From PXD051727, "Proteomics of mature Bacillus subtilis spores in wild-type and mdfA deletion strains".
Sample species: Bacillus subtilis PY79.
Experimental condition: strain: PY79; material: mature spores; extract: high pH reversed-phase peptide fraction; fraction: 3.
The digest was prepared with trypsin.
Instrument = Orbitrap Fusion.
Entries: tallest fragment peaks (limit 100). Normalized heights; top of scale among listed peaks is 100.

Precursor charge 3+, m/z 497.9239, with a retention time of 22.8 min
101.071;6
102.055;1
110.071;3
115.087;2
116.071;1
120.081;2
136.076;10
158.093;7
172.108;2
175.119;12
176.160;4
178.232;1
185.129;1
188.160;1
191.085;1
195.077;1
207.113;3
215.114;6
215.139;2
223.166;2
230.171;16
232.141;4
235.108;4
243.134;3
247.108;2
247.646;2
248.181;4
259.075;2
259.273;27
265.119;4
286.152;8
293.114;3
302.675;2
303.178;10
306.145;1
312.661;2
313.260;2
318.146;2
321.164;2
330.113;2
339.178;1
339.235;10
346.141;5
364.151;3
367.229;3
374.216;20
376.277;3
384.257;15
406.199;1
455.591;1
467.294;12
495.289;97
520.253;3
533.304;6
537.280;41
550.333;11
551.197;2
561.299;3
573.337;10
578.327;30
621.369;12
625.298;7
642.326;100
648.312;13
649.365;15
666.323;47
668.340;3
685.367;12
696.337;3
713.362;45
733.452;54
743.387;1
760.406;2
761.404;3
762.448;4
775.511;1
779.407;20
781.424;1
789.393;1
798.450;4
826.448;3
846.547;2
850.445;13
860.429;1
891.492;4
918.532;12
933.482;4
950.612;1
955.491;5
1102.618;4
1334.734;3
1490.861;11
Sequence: (+229.16)-HQM(+15.99)ALEYAAGR (99%)
Formula: C61[13C]4H103N18[15N]O19S; Calculated mass: 1490.7503 Da; Precursor error: -0.3 ppm; Share of listed intensity explained: 74%; Backbone bonds with an ion: 10 of 10; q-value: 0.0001; Species: Bacillus subtilis; Measured neutral mass: 1490.750 Da; Residues the ladder does not order: none
Fragment ions: y(1) (175.119), y(2) (232.141), y(3) (303.178), y(4) (374.216), y(5) (537.280), y(6) (666.323), y(7) (779.407), y(8) (850.445), b(1) (367.229), b(2) (495.289), b(3) (642.326), b(4) (713.362), b(5) (826.448), b(6) (955.491), y(1)-NH3 (158.093), y(2)-NH3 (215.114), y(3)-NH3 (286.152), y(5)-NH3 (520.253), y(6)-H2O (648.312), y(7)-H2O (761.404), y(9)-CH4SO (933.482), b(3)-CH4SO (578.327), b(3)-NH3 (625.298), b(3)-H2O²⁺ (312.661), b(4)-CH4SO (649.365), b(4)-NH3 (696.337), b(5)-CH4SO (762.448), b(6)-CH4SO (891.492), a(1) (339.235), a(2) (467.294), a(4) (685.367), a(5) (798.450), int(AL) (185.129), int(YA-CO) (207.113), int(LE-CO) (215.139), int(YA) (235.108), int(LE) (243.134), int(EY-CO) (265.119), int(EY) (293.114), int(YAA) (306.145), int(EYA-H2O) (346.141), int(EYA) (364.151), int(LEY) (406.199), Q immonium (101.071), E immonium (102.055), H immonium (110.071), Y immonium (136.076), whole tag (230.171)